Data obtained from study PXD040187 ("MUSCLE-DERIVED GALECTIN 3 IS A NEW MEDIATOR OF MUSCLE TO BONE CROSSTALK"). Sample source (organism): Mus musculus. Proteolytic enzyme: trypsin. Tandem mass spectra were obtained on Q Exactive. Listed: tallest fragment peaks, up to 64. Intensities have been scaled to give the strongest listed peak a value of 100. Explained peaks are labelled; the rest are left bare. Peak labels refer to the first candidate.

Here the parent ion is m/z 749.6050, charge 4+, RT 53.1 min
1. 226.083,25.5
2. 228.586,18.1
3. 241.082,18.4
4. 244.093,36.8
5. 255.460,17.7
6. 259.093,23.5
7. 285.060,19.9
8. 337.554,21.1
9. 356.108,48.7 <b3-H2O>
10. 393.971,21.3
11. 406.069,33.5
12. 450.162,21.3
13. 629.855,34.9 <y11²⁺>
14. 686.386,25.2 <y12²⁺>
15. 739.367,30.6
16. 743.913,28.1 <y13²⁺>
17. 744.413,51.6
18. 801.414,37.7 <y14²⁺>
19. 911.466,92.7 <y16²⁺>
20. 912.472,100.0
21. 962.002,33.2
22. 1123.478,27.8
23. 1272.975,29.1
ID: EDEEESLNEVGYDDIGGC[Carbamidomethyl]RKQLAQIK
How sure: 0.60